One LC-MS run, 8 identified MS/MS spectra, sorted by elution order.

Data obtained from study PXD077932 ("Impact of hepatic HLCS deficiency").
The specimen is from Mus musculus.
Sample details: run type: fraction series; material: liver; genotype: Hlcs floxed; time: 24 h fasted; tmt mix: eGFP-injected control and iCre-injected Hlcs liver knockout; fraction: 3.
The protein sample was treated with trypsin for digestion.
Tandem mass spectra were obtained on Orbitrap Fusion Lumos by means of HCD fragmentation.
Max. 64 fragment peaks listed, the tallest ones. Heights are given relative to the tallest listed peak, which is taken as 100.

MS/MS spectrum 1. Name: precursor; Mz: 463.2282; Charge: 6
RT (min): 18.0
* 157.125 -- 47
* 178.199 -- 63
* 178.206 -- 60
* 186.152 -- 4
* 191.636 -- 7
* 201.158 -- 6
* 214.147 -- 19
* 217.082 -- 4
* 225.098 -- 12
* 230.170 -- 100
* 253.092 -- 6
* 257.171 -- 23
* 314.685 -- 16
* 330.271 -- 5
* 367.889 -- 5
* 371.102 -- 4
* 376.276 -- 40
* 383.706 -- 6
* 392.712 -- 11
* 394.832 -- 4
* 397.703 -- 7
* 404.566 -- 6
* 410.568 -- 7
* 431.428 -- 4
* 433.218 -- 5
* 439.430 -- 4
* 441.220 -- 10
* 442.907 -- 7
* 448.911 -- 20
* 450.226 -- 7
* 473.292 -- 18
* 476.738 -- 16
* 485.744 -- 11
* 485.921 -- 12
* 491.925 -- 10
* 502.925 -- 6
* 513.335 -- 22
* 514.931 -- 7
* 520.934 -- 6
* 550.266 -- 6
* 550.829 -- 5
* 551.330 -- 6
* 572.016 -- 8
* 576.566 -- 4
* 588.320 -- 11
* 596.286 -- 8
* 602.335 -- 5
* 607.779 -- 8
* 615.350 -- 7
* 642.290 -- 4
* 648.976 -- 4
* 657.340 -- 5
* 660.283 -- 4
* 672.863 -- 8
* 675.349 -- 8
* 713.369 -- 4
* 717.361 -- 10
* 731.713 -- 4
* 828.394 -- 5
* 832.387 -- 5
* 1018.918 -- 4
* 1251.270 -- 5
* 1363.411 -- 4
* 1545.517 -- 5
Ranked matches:
* K(+229.16)DDSHSAEDSEDEK(+229.16)DDHK(+229.16) - strong, 85%
* (+229.16)-KDDSHSAEDSEDEK(+229.16)DDHK(+229.16) - very weak, 15%
The peaks do not settle the modification site.
Ion assignments, taking the likeliest candidate:
230.170 cleaved tag
376.276 y1+
257.171 y2++
513.335 y2+
448.911 y7+++
473.292 b2+
314.685 y3++
476.738 b7-H2O++
485.744 b7++
588.320 b3+
491.925 y8+++
441.220 b6-H2O++
717.361 internal-DEK(+229.16)D
672.863 y7++
607.779 b9++
675.349 b4+
450.226 b6++
397.703 b5-H2O++
615.350 y6++
410.568 y6+++
550.266 b8++
520.934 y9+++
551.330 y5++ isotope
602.335 internal-DEK(+229.16)
330.271 a1+
550.829 y5++
657.340 b4-H2O+
642.290 b10-H2O++

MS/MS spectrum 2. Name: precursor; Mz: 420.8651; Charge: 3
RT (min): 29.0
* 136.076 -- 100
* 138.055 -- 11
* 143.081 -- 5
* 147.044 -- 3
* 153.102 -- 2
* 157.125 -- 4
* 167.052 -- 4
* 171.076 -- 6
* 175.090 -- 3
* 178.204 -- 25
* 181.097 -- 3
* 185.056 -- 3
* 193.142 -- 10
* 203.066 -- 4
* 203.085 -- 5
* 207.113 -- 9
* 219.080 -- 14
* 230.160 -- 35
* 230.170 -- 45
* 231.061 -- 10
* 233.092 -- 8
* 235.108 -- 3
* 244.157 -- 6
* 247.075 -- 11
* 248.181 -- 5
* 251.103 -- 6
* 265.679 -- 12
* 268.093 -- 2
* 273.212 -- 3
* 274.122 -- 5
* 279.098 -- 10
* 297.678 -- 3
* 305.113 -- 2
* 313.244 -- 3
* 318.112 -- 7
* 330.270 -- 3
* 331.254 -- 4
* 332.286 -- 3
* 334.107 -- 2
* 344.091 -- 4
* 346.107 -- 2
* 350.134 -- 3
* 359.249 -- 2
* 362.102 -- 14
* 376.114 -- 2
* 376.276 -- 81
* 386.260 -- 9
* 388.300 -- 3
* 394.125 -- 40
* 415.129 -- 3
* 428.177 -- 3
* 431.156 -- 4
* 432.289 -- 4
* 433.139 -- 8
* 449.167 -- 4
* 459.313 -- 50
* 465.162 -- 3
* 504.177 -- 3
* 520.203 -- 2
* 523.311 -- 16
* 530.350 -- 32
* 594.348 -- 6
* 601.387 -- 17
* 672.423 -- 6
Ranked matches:
* YDDMAAAM(+15.99)K(+229.16) - very strong, 98%
Ion assignments:
136.076 immonium Y
376.276 y1+
459.313 y2-CH4SO+
230.170 cleaved tag
394.125 b3+
530.350 y3-CH4SO+
601.387 y4-CH4SO+
523.311 y2+
362.102 internal-DDM
265.679 y3-CH4SO++
279.098 b2+
433.139 internal-DDMA
318.112 internal-DMA
672.423 y5-CH4SO+
251.103 a2+
594.348 y3+
274.122 internal-MAA
297.678 y3++
376.114 b3-H2O+
359.249 y1-NH3+

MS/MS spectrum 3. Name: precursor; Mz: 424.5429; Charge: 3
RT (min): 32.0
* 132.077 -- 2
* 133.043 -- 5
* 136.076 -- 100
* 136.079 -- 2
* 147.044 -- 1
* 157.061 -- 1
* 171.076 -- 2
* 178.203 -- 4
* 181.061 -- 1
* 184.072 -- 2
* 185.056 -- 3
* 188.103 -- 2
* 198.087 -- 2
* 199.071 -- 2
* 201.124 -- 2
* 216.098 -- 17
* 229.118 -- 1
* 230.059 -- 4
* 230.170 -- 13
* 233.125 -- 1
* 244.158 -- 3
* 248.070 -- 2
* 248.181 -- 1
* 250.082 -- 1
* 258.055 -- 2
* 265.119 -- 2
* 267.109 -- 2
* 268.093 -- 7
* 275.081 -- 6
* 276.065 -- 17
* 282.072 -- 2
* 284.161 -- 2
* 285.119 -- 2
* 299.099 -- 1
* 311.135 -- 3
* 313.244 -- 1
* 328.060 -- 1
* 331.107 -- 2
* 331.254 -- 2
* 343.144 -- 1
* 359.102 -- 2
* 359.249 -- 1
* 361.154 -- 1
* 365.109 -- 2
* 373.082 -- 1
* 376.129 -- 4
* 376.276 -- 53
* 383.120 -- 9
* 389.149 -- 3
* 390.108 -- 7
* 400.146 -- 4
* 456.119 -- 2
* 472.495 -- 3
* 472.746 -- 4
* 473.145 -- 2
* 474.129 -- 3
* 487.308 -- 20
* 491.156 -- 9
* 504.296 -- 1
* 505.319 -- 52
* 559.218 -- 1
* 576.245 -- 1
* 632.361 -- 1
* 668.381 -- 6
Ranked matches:
* TNC(+57.02)DLYEK(+229.16) - very strong, 99%
Ion assignments:
136.076 immonium Y
376.276 y1+
505.319 y2+
487.308 y2-H2O+
216.098 b2+
276.065 internal-C(+57.02)D
230.170 cleaved tag
491.156 b4+
390.108 internal-NC(+57.02)D
668.381 y3+
275.081 internal-NC(+57.02)
133.043 immonium C(cam)
376.129 b3+
389.149 internal-C(+57.02)DL
474.129 b4-NH3+
244.158 y2-H2O++
359.102 b3-NH3+
473.145 b4-H2O+
199.071 b2-NH3+
201.124 internal-DL-CO
188.103 a2+
248.070 internal-C(+57.02)D-CO
198.087 b2-H2O+
359.249 y1-NH3+
229.118 internal-DL

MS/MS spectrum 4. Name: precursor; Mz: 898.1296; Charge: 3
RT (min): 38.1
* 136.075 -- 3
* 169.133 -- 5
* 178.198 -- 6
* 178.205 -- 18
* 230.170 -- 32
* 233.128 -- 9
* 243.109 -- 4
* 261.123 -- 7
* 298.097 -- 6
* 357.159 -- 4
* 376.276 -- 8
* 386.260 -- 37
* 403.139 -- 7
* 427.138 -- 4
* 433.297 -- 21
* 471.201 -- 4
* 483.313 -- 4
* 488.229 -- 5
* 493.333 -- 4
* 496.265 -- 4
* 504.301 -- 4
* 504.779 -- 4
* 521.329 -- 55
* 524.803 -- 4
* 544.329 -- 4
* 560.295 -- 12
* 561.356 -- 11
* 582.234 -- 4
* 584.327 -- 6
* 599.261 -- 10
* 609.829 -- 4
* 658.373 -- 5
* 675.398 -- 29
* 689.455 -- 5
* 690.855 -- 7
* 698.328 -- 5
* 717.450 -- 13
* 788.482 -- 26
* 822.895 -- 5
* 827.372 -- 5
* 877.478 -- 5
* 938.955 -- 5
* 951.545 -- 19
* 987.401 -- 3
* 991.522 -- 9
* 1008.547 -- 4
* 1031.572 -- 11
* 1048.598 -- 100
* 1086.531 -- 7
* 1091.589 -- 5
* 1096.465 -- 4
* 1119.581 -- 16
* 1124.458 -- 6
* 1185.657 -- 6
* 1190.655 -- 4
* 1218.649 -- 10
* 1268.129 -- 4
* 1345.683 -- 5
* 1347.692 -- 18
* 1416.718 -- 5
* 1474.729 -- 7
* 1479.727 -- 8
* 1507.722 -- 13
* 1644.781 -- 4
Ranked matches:
* YK(+229.16)PVC(+57.02)NQVEC(+57.02)HPYLNQGK(+229.16) - very strong, 98%
Ion assignments:
1048.598 y7+
521.329 b2+
230.170 cleaved tag
675.398 y4+
788.482 y5+
433.297 y2+
951.545 y6+
1347.692 b9+
1119.581 b7+
717.450 b4+
1507.722 b10+
560.295 b7++
561.356 y3+
1031.572 y7-NH3+
1218.649 b8+
599.261 internal-PVC(+57.02)NQ
991.522 b6+
233.128 internal-PY-CO
1479.727 a10+
376.276 y1+
261.123 internal-PY
403.139 internal-C(+57.02)NQ
1474.729 y10+
1086.531 y16++
1185.657 y8+
298.097 internal-C(+57.02)H
698.328 internal-PVC(+57.02)NQV
689.455 a4+
822.895 b11++
877.478 b5+
1345.683 y9+
658.373 y4-NH3+
1091.589 a7+
243.109 internal-NQ
357.159 internal-PVC(+57.02)
493.333 a2+
1190.655 a8+
544.329 y3-NH3+
504.301 b2-NH3+
524.803 y7++
1644.781 b11+
471.201 internal-PVC(+57.02)N
427.138 internal-EC(+57.02)H
496.265 b6++
609.829 b8++
136.075 immonium Y

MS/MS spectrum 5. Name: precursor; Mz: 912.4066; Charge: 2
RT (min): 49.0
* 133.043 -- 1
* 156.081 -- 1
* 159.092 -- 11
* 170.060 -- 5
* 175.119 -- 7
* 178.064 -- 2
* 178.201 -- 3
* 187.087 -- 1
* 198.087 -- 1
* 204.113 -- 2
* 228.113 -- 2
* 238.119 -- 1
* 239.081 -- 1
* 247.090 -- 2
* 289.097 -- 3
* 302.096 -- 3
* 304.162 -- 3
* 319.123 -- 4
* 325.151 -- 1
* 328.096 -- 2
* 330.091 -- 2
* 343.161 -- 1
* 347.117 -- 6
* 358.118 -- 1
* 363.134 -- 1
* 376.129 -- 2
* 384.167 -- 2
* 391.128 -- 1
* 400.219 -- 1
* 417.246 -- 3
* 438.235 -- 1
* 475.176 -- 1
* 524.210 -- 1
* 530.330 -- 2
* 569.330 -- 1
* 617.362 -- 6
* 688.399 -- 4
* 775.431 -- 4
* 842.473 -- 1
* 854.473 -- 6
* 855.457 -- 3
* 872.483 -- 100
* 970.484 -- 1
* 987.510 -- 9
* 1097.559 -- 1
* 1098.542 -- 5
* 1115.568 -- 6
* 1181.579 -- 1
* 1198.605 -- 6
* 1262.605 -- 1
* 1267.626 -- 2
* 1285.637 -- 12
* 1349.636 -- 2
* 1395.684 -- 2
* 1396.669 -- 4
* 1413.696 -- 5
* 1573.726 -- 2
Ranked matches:
* WC(+57.02)QSM(+15.99)QDPSASLLER - very strong, 99%
Ion assignments:
872.483 y8+
1285.637 y12-CH4SO+
159.092 immonium W
987.510 y9+
175.119 y1+
1115.568 y10+
854.473 y8-H2O+
1198.605 y11-CH4SO+
347.117 b2+
617.362 y5+
1098.542 y10-NH3+
1413.696 y13-CH4SO+
775.431 y7+
688.399 y6+
319.123 a2+
289.097 internal-C(+57.02)Q
855.457 y8-NH3+
417.246 y3+
304.162 y2+
1573.726 y14-CH4SO+
1349.636 y12+
530.330 y4+
376.129 internal-C(+57.02)QS
363.134 internal-QSM(+15.99)
1262.605 y11+
343.161 internal-PSAS
569.330 internal-PSASLL
133.043 immonium C(cam)
1097.559 y10-H2O+
391.128 internal-M(+15.99)QD
475.176 b3+
970.484 y9-NH3+
358.118 internal-C(+57.02)QS-H2O
400.219 y3-NH3+

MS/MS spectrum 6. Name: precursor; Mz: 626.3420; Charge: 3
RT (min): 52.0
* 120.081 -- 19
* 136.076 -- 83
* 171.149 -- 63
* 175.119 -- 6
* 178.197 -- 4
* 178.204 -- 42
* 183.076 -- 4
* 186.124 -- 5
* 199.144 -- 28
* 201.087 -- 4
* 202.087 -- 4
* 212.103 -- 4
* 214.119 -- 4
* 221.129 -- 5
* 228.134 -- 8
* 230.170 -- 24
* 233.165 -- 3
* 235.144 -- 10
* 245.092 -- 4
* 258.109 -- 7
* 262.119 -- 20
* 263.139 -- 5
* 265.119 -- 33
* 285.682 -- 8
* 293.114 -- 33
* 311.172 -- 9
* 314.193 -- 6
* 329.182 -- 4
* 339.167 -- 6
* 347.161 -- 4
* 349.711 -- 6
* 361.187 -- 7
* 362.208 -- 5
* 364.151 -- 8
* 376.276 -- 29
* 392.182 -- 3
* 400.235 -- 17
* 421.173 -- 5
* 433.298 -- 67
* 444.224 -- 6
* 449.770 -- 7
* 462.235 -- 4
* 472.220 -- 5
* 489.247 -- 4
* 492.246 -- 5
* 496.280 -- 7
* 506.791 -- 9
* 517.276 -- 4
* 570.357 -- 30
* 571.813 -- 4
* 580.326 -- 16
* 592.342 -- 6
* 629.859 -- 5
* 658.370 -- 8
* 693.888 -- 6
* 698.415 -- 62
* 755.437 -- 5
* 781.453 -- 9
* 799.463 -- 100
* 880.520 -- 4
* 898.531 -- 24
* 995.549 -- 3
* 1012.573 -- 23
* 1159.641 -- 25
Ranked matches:
* VVYEAGVFNVTAGHGK(+229.16) - very strong, 99%
Ion assignments:
799.463 y6+
136.076 immonium Y
433.298 y2+
171.149 a2+
698.415 y5+
293.114 internal-YE
265.119 internal-YE-CO
570.357 y3+
376.276 y1+
199.144 b2+
1159.641 y9+
230.170 cleaved tag
898.531 y7+
1012.573 y8+
262.119 internal-FN
120.081 immonium F
400.235 y6++
580.326 y9++
235.144 internal-VY-CO
781.453 y6-H2O+
506.791 y8++
658.370 y11++
228.134 internal-AGV
364.151 internal-YEA
285.682 y3++
258.109 internal-EAG
449.770 y7++
361.187 internal-VFN
349.711 y5++
693.888 y12++
314.193 y4++
421.173 internal-YEAG
629.859 y10++
186.124 internal-NV-CO
362.208 b3+
263.139 internal-VY
329.182 internal-VTAG
880.520 y7-H2O+
571.813 y9-NH3++
183.076 internal-EA-H2O
462.235 internal-FNVT
201.087 internal-EA
214.119 internal-NV
995.549 y8-NH3+
392.182 internal-VYE

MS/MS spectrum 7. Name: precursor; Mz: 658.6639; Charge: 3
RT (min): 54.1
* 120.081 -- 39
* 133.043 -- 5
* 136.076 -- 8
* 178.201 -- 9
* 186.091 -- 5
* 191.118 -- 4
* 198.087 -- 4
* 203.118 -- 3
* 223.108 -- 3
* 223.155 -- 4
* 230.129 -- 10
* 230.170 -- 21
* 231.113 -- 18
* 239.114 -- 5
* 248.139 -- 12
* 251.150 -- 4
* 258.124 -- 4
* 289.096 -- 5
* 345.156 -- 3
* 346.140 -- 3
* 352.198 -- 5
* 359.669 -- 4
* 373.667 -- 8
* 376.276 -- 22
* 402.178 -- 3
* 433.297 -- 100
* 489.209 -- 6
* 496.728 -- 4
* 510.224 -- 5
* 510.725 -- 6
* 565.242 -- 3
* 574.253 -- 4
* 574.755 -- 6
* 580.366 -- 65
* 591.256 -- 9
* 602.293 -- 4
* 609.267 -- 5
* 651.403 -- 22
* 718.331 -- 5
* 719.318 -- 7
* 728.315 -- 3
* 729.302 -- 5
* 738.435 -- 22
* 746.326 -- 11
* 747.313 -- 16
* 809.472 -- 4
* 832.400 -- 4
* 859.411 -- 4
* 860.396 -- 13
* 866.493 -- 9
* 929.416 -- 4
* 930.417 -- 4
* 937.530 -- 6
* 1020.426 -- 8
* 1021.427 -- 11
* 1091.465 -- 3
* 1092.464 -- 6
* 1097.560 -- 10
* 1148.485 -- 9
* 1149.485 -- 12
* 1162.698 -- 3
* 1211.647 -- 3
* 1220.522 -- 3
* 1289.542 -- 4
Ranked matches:
* QFSYTHIC(+57.02)AGASAFGK(+229.16) - very strong, 99%
Ion assignments:
433.297 y2+
580.366 y3+
120.081 immonium F
651.403 y4+
376.276 y1+
738.435 y5+
230.170 cleaved tag
747.313 b6-NH3+
860.396 b7-NH3+
1149.485 b10-NH3+ isotope
248.139 a2+
746.326 b6-H2O+
1097.560 y9+
866.493 y7+
1148.485 b10-NH3+
373.667 b6-H2O++
1020.426 b8-NH3+
136.076 immonium Y
937.530 y8+
510.725 b8-H2O++ isotope
489.209 internal-SYTH
239.114 internal-TH
609.267 b5-H2O+
289.096 internal-C(+57.02)AG
510.224 b8-H2O++
352.198 internal-THI
133.043 immonium C(cam)
809.472 y6+
258.124 b2-H2O+
223.155 internal-HI-CO
251.150 internal-HI
574.253 b10-H2O++
859.411 b7-H2O+
1091.465 b9-NH3+
345.156 b3-H2O+
346.140 b3-NH3+
402.178 internal-YTH

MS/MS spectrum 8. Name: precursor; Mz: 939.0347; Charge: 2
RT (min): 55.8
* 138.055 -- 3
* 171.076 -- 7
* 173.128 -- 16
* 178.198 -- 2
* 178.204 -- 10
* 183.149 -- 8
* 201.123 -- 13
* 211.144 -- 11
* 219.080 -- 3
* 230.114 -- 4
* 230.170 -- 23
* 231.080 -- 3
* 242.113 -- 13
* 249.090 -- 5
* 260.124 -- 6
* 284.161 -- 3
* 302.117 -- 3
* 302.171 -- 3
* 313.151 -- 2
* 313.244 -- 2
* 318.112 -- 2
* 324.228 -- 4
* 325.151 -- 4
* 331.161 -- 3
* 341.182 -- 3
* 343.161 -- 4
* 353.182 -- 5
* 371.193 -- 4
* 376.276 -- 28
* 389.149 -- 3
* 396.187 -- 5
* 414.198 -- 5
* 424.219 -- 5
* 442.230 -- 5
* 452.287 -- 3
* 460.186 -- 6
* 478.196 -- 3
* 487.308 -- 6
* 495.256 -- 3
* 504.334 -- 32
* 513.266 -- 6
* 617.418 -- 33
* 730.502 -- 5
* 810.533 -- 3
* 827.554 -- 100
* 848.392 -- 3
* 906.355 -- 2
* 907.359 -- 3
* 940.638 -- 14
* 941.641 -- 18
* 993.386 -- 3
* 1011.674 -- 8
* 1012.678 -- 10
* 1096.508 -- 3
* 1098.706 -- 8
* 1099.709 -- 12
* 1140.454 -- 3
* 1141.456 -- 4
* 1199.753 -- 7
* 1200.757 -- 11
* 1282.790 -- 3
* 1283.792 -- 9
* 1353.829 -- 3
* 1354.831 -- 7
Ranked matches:
* TVTSAAM(+15.99)TSALPIIQK(+229.16) - very strong, 99%
Ion assignments:
827.554 y5+
617.418 y3+
504.334 y2+
376.276 y1+
230.170 cleaved tag
173.128 a2+
940.638 y6+
242.113 internal-TSA-H2O
201.123 b2+
211.144 internal-LP
1200.757 y9+ isotope
1012.678 y7+ isotope
183.149 internal-LP-CO
1098.706 y8+
1011.674 y7+
1199.753 y9+
513.266 b6-H2O+
487.308 y2-NH3+
260.124 internal-TSA
442.230 b5-H2O+
249.090 internal-M(+15.99)T
730.502 y4+
371.193 b4-H2O+
324.228 internal-LPI
230.114 internal-SAA
331.161 internal-TSAA
284.161 b3-H2O+
231.080 internal-M(+15.99)T-H2O
219.080 internal-AM(+15.99)
302.171 b3+
452.287 internal-PIIQ
1353.829 y11-CH4SO+
810.533 y5-NH3+
1282.790 y10-CH4SO+